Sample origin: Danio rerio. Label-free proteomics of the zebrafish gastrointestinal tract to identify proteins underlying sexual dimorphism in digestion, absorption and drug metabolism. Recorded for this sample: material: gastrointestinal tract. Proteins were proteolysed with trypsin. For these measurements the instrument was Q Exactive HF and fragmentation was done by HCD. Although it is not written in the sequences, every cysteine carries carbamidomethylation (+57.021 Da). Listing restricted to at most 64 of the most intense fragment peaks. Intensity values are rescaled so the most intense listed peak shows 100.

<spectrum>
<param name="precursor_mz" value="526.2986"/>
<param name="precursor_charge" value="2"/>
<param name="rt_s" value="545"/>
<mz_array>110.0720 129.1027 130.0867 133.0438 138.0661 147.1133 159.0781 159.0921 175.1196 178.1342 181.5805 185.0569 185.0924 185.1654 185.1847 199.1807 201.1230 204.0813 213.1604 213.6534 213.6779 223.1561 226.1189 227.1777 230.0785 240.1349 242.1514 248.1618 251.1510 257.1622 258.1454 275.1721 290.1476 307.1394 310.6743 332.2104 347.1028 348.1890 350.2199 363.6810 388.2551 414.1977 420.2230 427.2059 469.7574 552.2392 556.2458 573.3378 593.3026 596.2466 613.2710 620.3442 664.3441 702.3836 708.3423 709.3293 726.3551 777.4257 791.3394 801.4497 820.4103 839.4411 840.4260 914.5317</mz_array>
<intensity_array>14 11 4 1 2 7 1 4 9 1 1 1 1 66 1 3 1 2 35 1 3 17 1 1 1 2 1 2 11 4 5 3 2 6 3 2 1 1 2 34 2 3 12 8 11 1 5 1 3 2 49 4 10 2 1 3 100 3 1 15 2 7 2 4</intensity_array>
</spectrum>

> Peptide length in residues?
Number of residues: 9.

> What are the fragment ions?
147.1133 [y1+ +K]; 275.1721 [y2+ +Q]; 388.2551 [y3+ +I]; 573.3378 [y5+ +NA]; 702.3836 [y6+ +E]; 801.4497 [y7+ +V]; 914.5317 [y8+ +I]; 251.1510 [b2+ +HI]; 350.2199 [b3+ +V]; 240.1349 [b4++ +E]; 593.3026 [b5+ +N]; 664.3441 [b6+ +A]; 777.4257 [b7+ +I]; 129.1027 [y1-H2O+]; 130.0867 [y1-NH3+]; 257.1622 [y2-H2O+]; 258.1454 [y2-NH3+]; 332.2104 [b3-H2O+]; 223.1561 [a2+]; 414.1977 [int. VENA]; 110.0720 [imm. H]

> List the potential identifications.
HIVENAIQK
P(correct): 99%

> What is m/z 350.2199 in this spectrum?
The m/z 350.2199 peak is b3+, meaning the first 3 residues (HIV), charge 1+.